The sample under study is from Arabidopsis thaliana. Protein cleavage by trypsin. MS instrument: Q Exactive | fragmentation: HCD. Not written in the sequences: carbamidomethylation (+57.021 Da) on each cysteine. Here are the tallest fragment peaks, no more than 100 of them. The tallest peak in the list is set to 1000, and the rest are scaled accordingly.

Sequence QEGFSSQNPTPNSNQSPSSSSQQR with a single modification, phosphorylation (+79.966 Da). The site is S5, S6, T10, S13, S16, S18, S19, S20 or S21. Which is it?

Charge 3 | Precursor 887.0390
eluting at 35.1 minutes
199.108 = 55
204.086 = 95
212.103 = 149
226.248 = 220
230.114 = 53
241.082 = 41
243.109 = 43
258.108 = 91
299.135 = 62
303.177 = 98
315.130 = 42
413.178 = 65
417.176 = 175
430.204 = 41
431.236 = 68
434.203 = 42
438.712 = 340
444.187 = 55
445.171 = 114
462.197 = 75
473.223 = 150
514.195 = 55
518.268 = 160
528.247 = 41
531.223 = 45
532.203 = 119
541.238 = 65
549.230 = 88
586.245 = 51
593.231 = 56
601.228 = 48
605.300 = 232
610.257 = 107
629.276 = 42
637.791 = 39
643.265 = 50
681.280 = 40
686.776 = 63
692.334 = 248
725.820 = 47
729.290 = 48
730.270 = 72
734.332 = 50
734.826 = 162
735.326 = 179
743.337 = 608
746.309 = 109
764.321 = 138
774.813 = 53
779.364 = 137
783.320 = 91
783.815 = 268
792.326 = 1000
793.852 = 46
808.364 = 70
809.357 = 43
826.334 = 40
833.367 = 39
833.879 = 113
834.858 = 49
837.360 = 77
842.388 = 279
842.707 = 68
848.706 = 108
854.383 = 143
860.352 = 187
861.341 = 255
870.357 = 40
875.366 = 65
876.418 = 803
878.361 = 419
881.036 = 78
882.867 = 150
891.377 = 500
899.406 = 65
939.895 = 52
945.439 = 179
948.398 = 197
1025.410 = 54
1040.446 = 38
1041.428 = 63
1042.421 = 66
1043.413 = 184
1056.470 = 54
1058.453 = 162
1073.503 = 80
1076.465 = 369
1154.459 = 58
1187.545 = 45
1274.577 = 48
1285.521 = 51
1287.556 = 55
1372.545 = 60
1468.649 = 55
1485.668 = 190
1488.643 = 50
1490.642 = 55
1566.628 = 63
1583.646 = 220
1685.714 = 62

Result: site S16, QEGFSSQNPTPNSNQS[Phospho]PSSSSQQR. The ion evidence from y8++ at 438.712, y7 at 779.364 and y8 at 876.418 matches a modified S16 and not a modification on S18. S16 accounts for y10++ at 586.245, y9 at 1043.413 and y11 at 1285.521, which S13 cannot do. The site that agrees with y8++ at 438.712, y6 at 692.334 and y8 at 876.418 is S16 and not S19.

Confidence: 99%
Marked peaks: internal-PT at 199.108, internal-NP at 212.103, a2 at 230.114, b2-NH3 at 241.082, internal-QN at 243.109, b2 at 258.108, internal-PNS at 299.135, y2 at 303.177, b3 at 315.130, internal-PNSN at 413.178, internal-SSQN at 417.176, y8-NH3++ at 430.204, y3 at 431.236, a4 at 434.203, y8++ at 438.712, b4-H2O at 444.187, b4-NH3 at 445.171, b4 at 462.197, y9-H3PO4++ at 473.223, y4 at 518.268, b5-H2O at 531.223, b5-NH3 at 532.203, internal-PNSNQ at 541.238, b5 at 549.230, y10++ at 586.245, y5 at 605.300, y12-H3PO4++ at 637.791, y11++ at 643.265, y12++ at 686.776, y6 at 692.334, y14-H3PO4++ at 743.337, b7-H2O at 746.309, b7 at 764.321, y7 at 779.364, y14-H2O++ at 783.320, y14-NH3++ at 783.815, y14++ at 792.326, y16-H3PO4++ at 842.388, precursor-H3PO4+++ at 854.383, b8-H2O at 860.352, b8-NH3 at 861.341, y8 at 876.418, b8 at 878.361, precursor-H2O+++ at 881.036, y16-NH3++ at 882.867, y16++ at 891.377, y17-H3PO4++ at 899.406, y9-H3PO4 at 945.439, y17++ at 948.398, y9-H2O at 1025.410, y9 at 1043.413, b10-H2O at 1058.453, y10-H3PO4 at 1073.503, b10 at 1076.465, y11-H3PO4 at 1187.545, y12-H3PO4 at 1274.577, y11 at 1285.521, b12 at 1287.556, y12 at 1372.545, y14-H3PO4 at 1485.668, b14 at 1488.643, y14-NH3 at 1566.628, y14 at 1583.646, b16-H3PO4 at 1685.714